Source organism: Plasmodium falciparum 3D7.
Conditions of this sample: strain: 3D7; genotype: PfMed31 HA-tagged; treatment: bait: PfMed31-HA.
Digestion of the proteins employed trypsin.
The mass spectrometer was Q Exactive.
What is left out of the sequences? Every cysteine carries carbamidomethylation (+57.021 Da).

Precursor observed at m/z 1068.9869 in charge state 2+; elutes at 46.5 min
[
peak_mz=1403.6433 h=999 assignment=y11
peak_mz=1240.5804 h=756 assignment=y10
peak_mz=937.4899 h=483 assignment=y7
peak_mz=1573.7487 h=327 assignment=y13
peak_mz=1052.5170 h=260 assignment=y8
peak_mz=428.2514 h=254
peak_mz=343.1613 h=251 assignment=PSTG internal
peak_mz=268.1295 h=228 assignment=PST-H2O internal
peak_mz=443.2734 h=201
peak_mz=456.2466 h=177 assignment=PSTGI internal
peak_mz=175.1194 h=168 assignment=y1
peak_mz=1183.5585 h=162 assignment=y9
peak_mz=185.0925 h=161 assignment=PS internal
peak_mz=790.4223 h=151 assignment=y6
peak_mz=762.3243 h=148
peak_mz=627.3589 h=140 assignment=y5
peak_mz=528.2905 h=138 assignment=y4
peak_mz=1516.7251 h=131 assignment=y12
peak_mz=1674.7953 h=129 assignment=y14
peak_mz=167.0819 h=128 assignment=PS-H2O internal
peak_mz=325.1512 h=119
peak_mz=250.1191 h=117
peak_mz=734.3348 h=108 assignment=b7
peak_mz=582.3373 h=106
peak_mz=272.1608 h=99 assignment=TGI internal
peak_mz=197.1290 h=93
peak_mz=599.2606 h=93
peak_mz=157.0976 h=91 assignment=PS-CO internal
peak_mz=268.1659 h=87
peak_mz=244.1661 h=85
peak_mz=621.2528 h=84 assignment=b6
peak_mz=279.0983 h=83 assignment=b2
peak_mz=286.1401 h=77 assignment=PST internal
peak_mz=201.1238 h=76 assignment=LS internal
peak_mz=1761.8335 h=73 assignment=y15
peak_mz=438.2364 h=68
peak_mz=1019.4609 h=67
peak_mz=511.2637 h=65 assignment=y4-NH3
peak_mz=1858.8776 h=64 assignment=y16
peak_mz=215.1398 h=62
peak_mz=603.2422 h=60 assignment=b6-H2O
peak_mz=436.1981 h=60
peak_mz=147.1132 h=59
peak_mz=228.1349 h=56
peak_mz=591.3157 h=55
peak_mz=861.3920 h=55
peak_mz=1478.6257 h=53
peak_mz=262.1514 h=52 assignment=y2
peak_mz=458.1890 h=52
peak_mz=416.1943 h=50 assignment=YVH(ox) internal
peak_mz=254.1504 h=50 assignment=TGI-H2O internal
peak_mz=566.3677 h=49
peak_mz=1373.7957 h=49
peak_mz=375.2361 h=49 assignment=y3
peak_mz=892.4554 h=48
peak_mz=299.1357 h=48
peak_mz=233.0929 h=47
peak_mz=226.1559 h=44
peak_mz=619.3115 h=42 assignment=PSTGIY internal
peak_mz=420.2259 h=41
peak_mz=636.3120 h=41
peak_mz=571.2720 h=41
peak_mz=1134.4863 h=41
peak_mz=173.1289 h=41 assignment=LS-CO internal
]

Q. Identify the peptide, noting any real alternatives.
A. {"YDPSTGIYGMDFYVH(ox)LSR": 0.99}

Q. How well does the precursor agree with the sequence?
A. A theoretical m/z of 1068.9884 puts the error at -1.4 ppm.

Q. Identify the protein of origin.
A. 60S ribosomal protein L11a, putative (PF3D7_0719600, Q8IBQ6), residues 116 to 133.